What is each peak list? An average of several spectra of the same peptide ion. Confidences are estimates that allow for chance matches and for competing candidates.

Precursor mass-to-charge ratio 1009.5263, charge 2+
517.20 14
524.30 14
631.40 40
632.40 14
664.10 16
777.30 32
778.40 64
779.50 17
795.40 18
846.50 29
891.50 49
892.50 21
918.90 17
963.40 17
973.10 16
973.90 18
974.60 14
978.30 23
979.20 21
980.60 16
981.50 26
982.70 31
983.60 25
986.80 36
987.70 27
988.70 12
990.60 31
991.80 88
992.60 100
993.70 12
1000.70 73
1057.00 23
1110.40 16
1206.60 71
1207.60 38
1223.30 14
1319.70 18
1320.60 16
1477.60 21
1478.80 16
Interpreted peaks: 517.20 y4; 524.30 b5-NH3; 631.40 y5; 632.40 y5 isotope; 778.40 y6; 779.50 y6 isotope; 795.40 b8-NH3; 891.50 y7; 892.50 y7 isotope; 981.50 b9-NH3; 1000.70 precursor-H2O²⁺; 1206.60 y9; 1207.60 y9 isotope; 1319.70 y10; 1320.60 y10 isotope
Best match: QLGNQGTLWELFNTLQR, good, 90%
Modifications: none
Elemental formula: C90H140N26O27

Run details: Sample: Rattus norvegicus. Which fragmentation method? CID. Fragment masses are of low resolution, good to about 0.5 m/z.